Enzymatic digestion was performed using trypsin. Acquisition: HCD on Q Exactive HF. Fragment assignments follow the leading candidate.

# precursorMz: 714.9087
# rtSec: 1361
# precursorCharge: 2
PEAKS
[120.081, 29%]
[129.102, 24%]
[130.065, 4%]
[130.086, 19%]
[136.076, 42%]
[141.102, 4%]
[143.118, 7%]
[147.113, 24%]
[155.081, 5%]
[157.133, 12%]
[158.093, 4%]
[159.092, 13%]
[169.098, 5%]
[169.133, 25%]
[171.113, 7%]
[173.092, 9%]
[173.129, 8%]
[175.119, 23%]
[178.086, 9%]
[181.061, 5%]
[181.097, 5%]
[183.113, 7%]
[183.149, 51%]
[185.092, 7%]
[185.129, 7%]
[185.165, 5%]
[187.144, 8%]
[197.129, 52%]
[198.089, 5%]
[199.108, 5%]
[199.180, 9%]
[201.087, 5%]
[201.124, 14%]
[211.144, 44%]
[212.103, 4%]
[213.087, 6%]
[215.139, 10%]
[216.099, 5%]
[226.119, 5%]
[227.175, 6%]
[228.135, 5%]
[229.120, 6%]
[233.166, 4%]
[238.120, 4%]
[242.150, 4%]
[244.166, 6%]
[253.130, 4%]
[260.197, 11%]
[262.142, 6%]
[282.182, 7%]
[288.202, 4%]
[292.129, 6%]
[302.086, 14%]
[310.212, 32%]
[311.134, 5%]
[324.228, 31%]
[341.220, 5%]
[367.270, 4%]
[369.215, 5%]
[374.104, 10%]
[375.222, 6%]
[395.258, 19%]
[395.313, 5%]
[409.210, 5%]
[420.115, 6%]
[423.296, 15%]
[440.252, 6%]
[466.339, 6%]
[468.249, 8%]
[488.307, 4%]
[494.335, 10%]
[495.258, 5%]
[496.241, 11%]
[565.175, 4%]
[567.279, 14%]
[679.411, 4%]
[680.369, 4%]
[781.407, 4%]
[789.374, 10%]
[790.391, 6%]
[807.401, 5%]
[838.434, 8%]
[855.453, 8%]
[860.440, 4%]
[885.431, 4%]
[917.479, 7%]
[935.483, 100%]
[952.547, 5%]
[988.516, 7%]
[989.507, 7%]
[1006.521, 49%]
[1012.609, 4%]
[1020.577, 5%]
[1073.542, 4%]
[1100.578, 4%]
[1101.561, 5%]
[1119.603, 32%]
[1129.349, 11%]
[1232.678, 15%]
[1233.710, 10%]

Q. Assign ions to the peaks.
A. 147.113 [y1 +K]; 262.142 [y2 +D]; 409.210 [y3 +F]; 496.241 [y4 +S]; 567.279 [y5 +A]; 680.369 [y6 +I]; 781.407 [y7 +T]; 838.434 [y8 +G]; 935.483 [y9 +P]; 468.249 [y9++]; 1006.521 [y10 +A]; 1119.603 [y11 +I]; 1232.678 [y12 +I]; 197.129 [b2 +VP]; 310.212 [b3 +I]; 423.296 [b4 +I]; 494.335 [b5 +A]; 129.102 [y1-H2O]; 130.086 [y1-NH3]; 917.479 [y9-H2O]; 988.516 [y10-H2O]; 989.507 [y10-NH3]; 495.258 [y10-NH3++]; 169.133 [a2]; 466.339 [a5]; 141.102 [internal-AP-CO]; 155.081 [internal-PG]; 157.133 [internal-IA-CO]; 169.098 [internal-AP]; 183.149 [internal-PI-CO]; 185.129 [internal-IA]; 187.144 [internal-TI-CO]; 199.180 [internal-II-CO]; 211.144 [internal-PI]; 215.139 [internal-TI]; 226.119 [internal-APG]; 227.175 [internal-II]; 282.182 [internal-IAP]; 324.228 [internal-PII]; 369.215 [internal-PGTI]; 440.252 [internal-PGTIA]; 120.081 [Imm-F]

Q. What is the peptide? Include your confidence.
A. VPIIAPGTIASFDK (99%)

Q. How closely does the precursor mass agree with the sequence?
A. That is an error of +0.3 ppm, since the calculated m/z is 714.9085.